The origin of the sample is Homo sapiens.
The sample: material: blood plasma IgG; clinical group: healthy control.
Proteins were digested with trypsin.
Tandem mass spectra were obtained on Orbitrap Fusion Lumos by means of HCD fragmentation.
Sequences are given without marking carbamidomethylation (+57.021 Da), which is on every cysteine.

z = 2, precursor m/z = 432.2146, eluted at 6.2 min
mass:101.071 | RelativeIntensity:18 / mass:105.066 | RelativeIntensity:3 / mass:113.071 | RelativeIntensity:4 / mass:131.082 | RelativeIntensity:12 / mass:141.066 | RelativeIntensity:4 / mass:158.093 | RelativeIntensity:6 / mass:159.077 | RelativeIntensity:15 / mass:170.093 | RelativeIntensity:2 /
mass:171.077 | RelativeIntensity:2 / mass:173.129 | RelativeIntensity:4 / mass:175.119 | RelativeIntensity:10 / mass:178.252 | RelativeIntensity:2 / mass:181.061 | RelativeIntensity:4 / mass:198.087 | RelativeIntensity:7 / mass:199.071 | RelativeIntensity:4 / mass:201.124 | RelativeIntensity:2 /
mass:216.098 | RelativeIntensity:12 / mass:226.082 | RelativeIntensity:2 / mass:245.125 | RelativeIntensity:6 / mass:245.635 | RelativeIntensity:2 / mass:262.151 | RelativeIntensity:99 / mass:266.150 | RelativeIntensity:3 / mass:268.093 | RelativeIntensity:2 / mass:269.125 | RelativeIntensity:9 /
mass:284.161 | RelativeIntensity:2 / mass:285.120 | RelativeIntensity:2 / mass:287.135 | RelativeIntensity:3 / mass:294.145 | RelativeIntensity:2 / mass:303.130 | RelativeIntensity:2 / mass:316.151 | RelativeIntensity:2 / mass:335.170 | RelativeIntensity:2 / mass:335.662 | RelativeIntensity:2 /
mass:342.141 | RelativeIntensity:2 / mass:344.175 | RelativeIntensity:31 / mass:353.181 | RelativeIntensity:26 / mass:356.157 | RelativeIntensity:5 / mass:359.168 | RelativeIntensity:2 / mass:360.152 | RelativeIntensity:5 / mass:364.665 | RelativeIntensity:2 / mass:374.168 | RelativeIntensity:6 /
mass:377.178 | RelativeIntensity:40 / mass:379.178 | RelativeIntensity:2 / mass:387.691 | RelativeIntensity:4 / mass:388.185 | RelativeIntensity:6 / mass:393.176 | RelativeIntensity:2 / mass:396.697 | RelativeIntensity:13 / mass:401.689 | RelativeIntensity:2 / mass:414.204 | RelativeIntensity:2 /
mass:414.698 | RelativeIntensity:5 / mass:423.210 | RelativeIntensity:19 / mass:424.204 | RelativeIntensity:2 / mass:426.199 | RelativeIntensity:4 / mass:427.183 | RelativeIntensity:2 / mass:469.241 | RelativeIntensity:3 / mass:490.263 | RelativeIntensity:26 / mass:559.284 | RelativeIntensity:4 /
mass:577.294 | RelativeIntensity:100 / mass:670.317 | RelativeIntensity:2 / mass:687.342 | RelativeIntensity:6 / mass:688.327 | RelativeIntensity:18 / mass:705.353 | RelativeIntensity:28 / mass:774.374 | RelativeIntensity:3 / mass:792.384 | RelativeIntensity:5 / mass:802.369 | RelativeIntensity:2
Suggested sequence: NTASLN(+0.98)SR - 0.99
Formula: C33H58N12O15; Backbone bonds with an ion: 6 of 7; Precursor neutral mass: 862.415 Da
Annotated peaks: 577.294 is y(5), 262.151 is y(2), 377.178 is y(3), 490.263 is y(4), 423.210 is precursor-H2O²⁺, 159.077 is int AS, 216.098 is b(2), 131.082 is int AS-CO, 175.119 is y(1), 269.125 is b(3)-H2O, 198.087 is b(2)-H2O, 158.093 is y(1)-NH3, 245.125 is y(2)-NH3, 374.168 is b(4), 360.152 is y(3)-NH3, 356.157 is b(4)-H2O, 559.284 is y(5)-H2O, 173.129 is int SL-CO, 199.071 is b(2)-NH3, 141.066 is int AS-H2O, 287.135 is b(3), 469.241 is b(5)-H2O, 359.168 is y(3)-H2O, 201.124 is int SL, 245.635 is y(4)²⁺, 316.151 is int SLN(+0.98)